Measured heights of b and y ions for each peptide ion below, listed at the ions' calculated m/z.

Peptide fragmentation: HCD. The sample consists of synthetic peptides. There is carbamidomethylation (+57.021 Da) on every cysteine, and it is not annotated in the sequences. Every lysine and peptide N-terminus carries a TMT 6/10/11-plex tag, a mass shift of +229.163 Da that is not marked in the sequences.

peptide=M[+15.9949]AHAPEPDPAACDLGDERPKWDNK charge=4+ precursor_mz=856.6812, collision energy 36
293.15 38 b3^2
328.67 24 b4^2
376.28 15 y1
377.21 15 b1
396.22 3 y4^2
441.72 29 b6^2
448.24 9 b2
467.95 6 y7^3
490.32 44 y2
510.96 21 y8^3
547.76 35 b8^2
585.30 41 b3
596.29 6 b9^2
605.35 6 y3
606.01 21 y11^3
623.37 12 y6^2
631.81 6 b10^2
656.34 68 b4
667.32 3 b11^2
697.69 6 y13^3
701.42 12 y7^2
721.37 9 y14^3
745.05 6 y15^3
765.94 71 y8^2
777.40 88 y16^3
791.42 12 y4
804.85 3 b13^2
815.75 3 y17^3
823.46 6 y9^2
848.10 15 y18^3
851.97 15 y10^2
882.43 21 b6
908.51 53 y11^2
923.46 6 y20^3
966.02 18 y12^2
1046.04 29 y13^2
1081.56 44 y14^2
1094.51 15 b8
1117.08 21 y15^2
1165.60 100 y16^2
1223.12 12 y17^2
1245.74 9 y6
1271.64 24 y18^2
1384.69 6 y20^2
1530.88 6 y8

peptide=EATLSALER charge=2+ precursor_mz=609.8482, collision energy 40
175.12 100 y1
304.16 9 y2
359.21 37 b1
417.25 9 y3
430.25 23 b2
531.30 43 b3
575.31 11 y5
644.38 29 b4
688.40 11 y6
731.41 66 b5
789.45 11 y7
802.45 46 b6
860.48 49 y8
915.53 17 b7
1044.58 20 b8

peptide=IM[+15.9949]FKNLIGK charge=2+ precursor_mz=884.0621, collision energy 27
343.25 51 b1
376.28 26 y1
433.30 100 y2
490.29 12 b2
546.38 28 y3
611.38 11 b6^2
637.36 5 b3
639.42 12 y7^2
659.47 12 y4
667.92 30 b7^2
696.43 12 b8^2
712.94 33 y8^2
773.51 28 y5
994.62 10 b4
1130.77 8 y6
1221.74 8 b6
1277.83 8 y7
1334.83 23 b7
1391.85 5 b8
1424.87 12 y8

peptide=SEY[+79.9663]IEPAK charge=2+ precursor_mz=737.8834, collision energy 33
317.20 23 b1
376.28 38 y1
446.24 25 b2
447.31 5 y2
544.37 100 y3
673.41 21 y4
689.27 9 b3
786.49 9 y5
802.36 18 b4
931.40 43 b5
1029.52 10 y6
1099.49 8 b7
1158.56 3 y7

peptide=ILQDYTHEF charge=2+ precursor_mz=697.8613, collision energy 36
166.09 4 y1
343.25 19 b1
432.19 14 y3
456.34 18 b2
533.24 3 y4
550.80 8 b7^2
584.40 17 b3
615.32 6 b8^2
696.30 2 y5
699.42 100 b4
862.49 47 b5
963.53 62 b6
1052.47 1 y8

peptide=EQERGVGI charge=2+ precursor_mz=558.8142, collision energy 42
132.10 51 y1
189.12 96 y2
359.21 92 b1
386.71 94 b4^2
415.22 40 b5^2
464.76 19 b6^2
487.27 96 b2
493.27 43 b7^2
501.31 55 y5
616.31 100 b3
630.36 15 y6
758.42 60 y7

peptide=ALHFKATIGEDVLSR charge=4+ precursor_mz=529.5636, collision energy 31
175.12 10 y1
237.66 2 y4^2
262.15 15 y2
276.18 42 b3^2
301.21 6 b1
349.71 13 b4^2
352.56 73 b5^3
375.24 42 y3
376.24 88 b6^3
409.93 60 b7^3
414.29 35 b2
444.74 2 y8^2
447.62 19 b8^3
466.63 21 b9^3
474.30 38 y4
509.64 27 b10^3
528.34 17 b5^2
547.98 50 b11^3
551.35 29 b3
563.86 17 b6^2
581.01 4 b12^3
589.33 44 y5
614.38 25 b7^2
670.93 13 b8^2
699.44 10 b9^2
709.41 31 y11^2
718.37 19 y6
763.96 4 b10^2
775.39 100 y7
782.95 25 y12^2
821.47 15 b11^2
871.01 2 b12^2
888.48 25 y8
989.53 10 y9
1060.56 6 y10